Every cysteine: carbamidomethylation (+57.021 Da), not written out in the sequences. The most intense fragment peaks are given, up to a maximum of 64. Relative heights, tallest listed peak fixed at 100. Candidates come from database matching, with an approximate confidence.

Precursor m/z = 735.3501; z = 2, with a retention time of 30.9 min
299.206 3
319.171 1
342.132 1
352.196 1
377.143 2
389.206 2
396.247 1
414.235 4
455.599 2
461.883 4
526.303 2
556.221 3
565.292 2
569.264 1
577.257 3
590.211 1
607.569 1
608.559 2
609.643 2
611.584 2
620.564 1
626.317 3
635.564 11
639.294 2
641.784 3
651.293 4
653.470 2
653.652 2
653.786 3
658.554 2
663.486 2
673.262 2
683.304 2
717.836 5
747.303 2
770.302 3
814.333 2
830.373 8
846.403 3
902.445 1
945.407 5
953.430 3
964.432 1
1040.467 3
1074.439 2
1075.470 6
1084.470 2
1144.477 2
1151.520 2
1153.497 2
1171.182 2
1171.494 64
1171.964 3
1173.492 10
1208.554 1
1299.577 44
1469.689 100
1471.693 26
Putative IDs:
1. GIKPEDFNSYGSR (confident)
Modified residues: none | Calculated monoisotopic mass: 1468.6947 Da | Explained intensity: 63% | Order not fixed by the main ion series: G1-I2, S9-Y10, S12-R13
Marked peaks: b3 299.206; y3 319.171; internal DFN 377.143; y5 569.264; b12-H2O(2+) 639.294; y11-NH3(2+) 641.784; y6 683.304; y7 830.373; y8 945.407; y9 1074.439; b10 1151.520; y10-H2O 1153.497; y10 1171.494; b11 1208.554; y11 1299.577; precursor 1469.689

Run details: The sample was digested using trypsin. Run on timsTOF Pro.